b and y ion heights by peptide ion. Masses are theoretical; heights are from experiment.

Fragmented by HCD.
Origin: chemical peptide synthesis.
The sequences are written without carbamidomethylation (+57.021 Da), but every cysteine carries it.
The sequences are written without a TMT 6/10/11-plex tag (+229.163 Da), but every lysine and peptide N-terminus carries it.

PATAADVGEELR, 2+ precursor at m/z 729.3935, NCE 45
175.12   100 y_1, 288.20   98 y_2
327.22   3 b_1, 398.26   37 b_2
417.25   27 y_3, 499.31   33 b_3
546.29   4 y_4, 570.34   31 b_4
603.31   11 y_5, 641.38   16 b_5
702.38   89 y_6, 756.41   73 b_6
817.41   6 y_7, 855.48   7 b_7
888.44   3 y_8, 912.50   9 b_8
959.48   5 y_9, 1041.54   5 b_9
1060.53   3 y_10, 1131.56   3 y_11
1170.58   2 b_10

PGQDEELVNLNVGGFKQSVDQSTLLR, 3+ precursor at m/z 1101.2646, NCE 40
175.12   45 y_1, 288.20   7 y_2
384.24   13 b_2, 401.29   9 y_3
502.33   5 y_4, 512.30   20 b_3
589.37   8 y_5, 627.33   58 b_4
717.43   100 y_6, 752.44   4 y_11^2+
756.37   30 b_5, 825.97   4 y_12^2+
832.45   16 y_7, 854.48   7 y_13^2+
882.99   16 y_14^2+, 885.42   99 b_6
931.52   7 y_8, 932.53   12 y_15^2+
989.55   5 y_16^2+, 998.50   82 b_7
1018.55   19 y_9, 1046.09   2 y_17^2+
1078.59   7 b_16^2+, 1097.57   38 b_8
1103.11   3 y_18^2+, 1142.62   3 b_17^2+
1146.61   13 y_10, 1152.65   3 y_19^2+
1186.14   2 b_18^2+, 1211.61   35 b_9
1293.18   6 b_20^2+, 1324.69   9 b_10
1338.23   2 y_22^2+, 1438.74   9 b_11
1503.87   4 y_11, 1537.81   5 b_12
1564.34   3 b_25^2+, 1650.94   2 y_12
1707.96   3 y_13, 1764.98   11 y_14

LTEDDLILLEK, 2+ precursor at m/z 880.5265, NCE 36
343.25   47 b_1, 376.28   65 y_1
444.30   17 b_2, 505.32   45 y_2
573.34   20 b_3, 618.40   52 y_3
688.37   46 b_4, 731.49   53 y_4
803.40   100 b_5, 844.57   23 y_5
916.48   65 b_6, 957.65   34 y_6
1029.57   65 b_7, 1072.68   23 y_7
1142.65   43 b_8, 1187.71   14 y_8
1255.73   19 b_9, 1316.75   9 y_9
1384.78   17 b_10, 1417.80   22 y_10

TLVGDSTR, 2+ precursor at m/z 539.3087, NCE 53
175.12   100 y_1, 276.17   11 y_2
331.22   75 b_1, 363.20   71 y_3
444.30   56 b_2, 478.23   2 y_4
535.25   4 y_5, 543.37   12 b_3
600.39   8 b_4, 634.32   3 y_6
715.42   16 b_5, 747.40   2 y_7

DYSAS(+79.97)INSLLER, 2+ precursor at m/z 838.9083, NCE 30
175.12   100 y_1, 304.16   11 y_2
345.20   100 b_1, 417.25   16 y_3
508.26   36 b_2, 530.33   16 y_4
595.29   25 b_3, 617.36   16 y_5
666.33   29 b_4, 731.40   27 y_6
844.49   52 y_7, 1332.62   7 y_11

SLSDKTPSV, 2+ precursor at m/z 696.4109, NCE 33
205.12   2 y_2, 302.17   20 y_3
317.20   24 b_1, 403.22   4 y_4
430.29   16 b_2, 495.31   25 b_5^2+
517.32   7 b_3, 545.83   100 b_6^2+
594.36   2 b_7^2+, 632.35   57 b_4
637.87   34 b_8^2+, 760.48   35 y_5
875.50   3 y_6, 962.54   8 y_7
989.60   2 b_5, 1075.62   5 y_8
1090.65   5 b_6

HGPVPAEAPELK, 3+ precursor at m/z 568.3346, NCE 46
184.12   7 b_1^2+, 212.63   10 b_2^2+
261.16   16 b_3^2+, 310.69   39 b_4^2+
358.23   7 y_4^2+, 359.22   4 b_5^2+
367.23   60 b_1, 376.28   74 y_1
394.73   4 b_6^2+, 424.25   90 b_2
459.26   1 b_7^2+, 489.36   80 y_2
521.30   10 b_3, 618.40   46 y_3
620.37   100 b_4, 715.46   49 y_4
786.49   5 y_5, 788.46   7 b_6
915.53   1 y_6, 917.50   6 b_7